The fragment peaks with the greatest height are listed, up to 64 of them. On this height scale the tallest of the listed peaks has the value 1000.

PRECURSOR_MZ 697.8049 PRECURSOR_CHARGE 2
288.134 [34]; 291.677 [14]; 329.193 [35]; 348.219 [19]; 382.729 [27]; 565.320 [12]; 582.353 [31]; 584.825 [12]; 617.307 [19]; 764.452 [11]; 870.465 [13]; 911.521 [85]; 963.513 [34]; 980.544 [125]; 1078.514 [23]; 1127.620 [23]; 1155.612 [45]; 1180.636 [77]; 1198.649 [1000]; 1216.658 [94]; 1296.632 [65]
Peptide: AFS[Phospho]FS[Phospho]LPRPGR
Certainty: firm
Molecular formula: C57H89N17O20P2
Monoisotopic mass: 1393.5945 Da
Share of listed intensity explained: 16%
Source protein: RAS guanyl-releasing protein 2 (RASGRP2, Q7LDG7)
Organism: Homo sapiens
Residues whose order the peaks leave open: A1-S5, P7-R8, P9-R11
Fragment ions:
m/z 329.193: y3
m/z 582.353: y5
m/z 291.677: y5 2+
m/z 348.219: y6 2+
m/z 565.320: y5-NH3
m/z 764.452: y7-H3PO4
m/z 382.729: y7-H3PO4 2+
m/z 911.521: y8-H3PO4
m/z 1078.514: y9-H3PO4
m/z 288.134: b3-H3PO4

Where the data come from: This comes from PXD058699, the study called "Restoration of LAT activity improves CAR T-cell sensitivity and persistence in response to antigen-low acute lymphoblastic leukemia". Source species: Homo sapiens. The proteins had been digested by trypsin. The mass spectrometer was Q Exactive HF-X. Note that fragments of known charge are reported as if singly charged.